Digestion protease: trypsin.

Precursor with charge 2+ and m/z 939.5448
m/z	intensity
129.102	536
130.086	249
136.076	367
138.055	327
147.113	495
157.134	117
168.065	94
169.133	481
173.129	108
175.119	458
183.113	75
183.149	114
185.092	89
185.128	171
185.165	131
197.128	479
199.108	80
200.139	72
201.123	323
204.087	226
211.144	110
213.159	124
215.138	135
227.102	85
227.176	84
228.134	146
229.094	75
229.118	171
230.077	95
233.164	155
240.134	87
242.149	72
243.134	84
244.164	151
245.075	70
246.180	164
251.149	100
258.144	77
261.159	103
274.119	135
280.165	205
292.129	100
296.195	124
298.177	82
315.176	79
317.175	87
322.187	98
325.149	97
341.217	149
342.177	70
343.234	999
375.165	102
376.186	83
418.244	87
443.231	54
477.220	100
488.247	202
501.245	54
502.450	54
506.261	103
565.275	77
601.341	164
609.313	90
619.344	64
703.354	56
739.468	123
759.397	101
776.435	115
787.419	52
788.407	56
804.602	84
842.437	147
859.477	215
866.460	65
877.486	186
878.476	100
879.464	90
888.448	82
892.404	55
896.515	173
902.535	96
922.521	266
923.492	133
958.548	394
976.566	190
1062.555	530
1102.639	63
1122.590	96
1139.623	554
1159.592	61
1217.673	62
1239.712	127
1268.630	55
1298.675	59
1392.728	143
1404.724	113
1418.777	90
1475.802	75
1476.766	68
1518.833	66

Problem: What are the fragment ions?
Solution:
y1 +K 147.113
y2 +V 246.180
y3 +P 343.234
y7 739.468
y8 +Y 902.535
y10 +TV 1102.639
y11 +H 1239.712
b2 +AL 185.128
b7 776.435
b8 +T 877.486
b9 +V 976.566
b10 +Y 1139.623
y1-H2O 129.102
y1-NH3 130.086
b8-H2O 859.477
b9-H2O 958.548
b10-NH3 1122.590
b13-H2O 1418.777
b14-NH3 1518.833
a2 157.134
internal PLS-H2O 280.165
internal VPV 296.195
internal PLS 298.177
internal LLN 341.217
internal LNN 342.177
internal HTVY 501.245
Imm-Y 136.076

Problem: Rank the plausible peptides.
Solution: ALLNNLHTVYPLSVPVK
Conf.: near certain, 99%

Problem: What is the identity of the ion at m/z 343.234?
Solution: m/z 343.234, ion y3, the last 3 residues (PVK), charge 1+.

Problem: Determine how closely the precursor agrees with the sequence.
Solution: Error in ppm: -1.3 (calculated m/z 939.5460).